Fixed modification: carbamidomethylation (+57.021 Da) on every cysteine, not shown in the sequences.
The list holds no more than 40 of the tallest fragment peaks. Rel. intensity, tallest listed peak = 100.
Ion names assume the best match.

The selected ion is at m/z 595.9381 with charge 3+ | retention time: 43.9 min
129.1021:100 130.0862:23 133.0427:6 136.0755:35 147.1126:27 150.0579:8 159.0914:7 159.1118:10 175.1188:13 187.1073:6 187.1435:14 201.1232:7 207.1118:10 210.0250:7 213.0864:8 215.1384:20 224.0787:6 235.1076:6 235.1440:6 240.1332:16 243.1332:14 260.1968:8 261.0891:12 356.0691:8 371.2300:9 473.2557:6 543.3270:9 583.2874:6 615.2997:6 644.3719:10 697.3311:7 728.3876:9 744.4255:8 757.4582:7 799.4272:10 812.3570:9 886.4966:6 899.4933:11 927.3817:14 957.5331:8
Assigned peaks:
ion	m/z
y1	147.1126
y2	260.1968
y4	583.2874
y5	697.3311
y6	812.3570
y7	927.3817
b2	243.1332
b3	371.2300
b6	728.3876
y1-H2O	129.1021
y1-NH3	130.0862
a2	215.1384
immonium C(cam)	133.0427
immonium Y	136.0755
Candidate: IEKIEDMDDNCYLK (0.99)
Chemical formula: C75H120N18O28S2
Monoisotopic mass: 1784.7961 Da
Error: -2.0 ppm
Intensity explained: 56%
Bond coverage: 9 of 13
Species: Homo sapiens
Precursor neutral mass: 1784.792 Da
Order taken from the database: I1-E2, I4-D6, C11-Y12

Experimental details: organism=Homo sapiens. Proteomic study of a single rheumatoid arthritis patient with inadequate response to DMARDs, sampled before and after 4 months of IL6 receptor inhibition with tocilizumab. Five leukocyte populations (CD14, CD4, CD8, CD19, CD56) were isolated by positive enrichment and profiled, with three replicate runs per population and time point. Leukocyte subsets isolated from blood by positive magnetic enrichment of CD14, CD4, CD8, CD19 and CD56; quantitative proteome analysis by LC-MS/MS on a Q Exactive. Sample details: clinical group: rheumatoid arthritis; material: CD4+ T cells; method: LC-MS/MS Q Exactive. Digestion protease: trypsin. The fragmentation method was HCD.